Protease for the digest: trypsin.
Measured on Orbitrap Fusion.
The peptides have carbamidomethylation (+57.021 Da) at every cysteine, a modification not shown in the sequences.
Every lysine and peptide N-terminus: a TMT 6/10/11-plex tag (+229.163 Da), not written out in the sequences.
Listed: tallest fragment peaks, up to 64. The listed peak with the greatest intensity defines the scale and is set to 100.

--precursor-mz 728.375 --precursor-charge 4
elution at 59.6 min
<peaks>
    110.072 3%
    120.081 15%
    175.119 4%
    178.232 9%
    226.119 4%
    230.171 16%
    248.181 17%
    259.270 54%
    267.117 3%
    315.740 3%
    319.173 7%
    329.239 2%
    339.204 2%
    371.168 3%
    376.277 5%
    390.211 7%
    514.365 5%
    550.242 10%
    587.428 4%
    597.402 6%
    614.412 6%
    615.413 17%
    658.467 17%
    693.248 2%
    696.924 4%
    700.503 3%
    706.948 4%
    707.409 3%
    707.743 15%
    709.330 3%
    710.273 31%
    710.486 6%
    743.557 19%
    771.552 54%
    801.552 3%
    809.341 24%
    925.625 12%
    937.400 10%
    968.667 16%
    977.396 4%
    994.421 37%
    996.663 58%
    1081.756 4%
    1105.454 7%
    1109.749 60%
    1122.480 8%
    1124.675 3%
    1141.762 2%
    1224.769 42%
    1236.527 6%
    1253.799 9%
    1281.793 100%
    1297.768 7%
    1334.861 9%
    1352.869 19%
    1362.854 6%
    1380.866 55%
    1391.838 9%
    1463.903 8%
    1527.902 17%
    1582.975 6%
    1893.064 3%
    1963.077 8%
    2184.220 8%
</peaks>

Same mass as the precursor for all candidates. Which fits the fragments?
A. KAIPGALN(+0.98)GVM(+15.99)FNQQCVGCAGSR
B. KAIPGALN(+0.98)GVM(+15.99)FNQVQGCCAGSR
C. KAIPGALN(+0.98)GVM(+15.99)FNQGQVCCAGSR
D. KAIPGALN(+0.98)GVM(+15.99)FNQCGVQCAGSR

C.

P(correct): 0.98
Annotated peaks:
imm. F: 120.081
y1: 175.119
int PGA: 226.119
tag ion: 230.171
y3: 319.173
int AIPG: 339.204
y4: 390.211
y5: 550.242
b1: 587.428
b2: 658.467
y6-NH3: 693.248
y6: 710.273
a3: 743.557
b3: 771.552
y7: 809.341
b5: 925.625
y8: 937.400
a6: 968.667
y9-NH3: 977.396
y9: 994.421
b6: 996.663
a7: 1081.756
y10-NH3: 1105.454
b7: 1109.749
y10: 1122.480
b8: 1224.769
y11: 1236.527
a9: 1253.799
b9: 1281.793
a10: 1352.869
b10-H2O: 1362.854
b10: 1380.866
b11-CH4SO: 1463.903
b11: 1527.902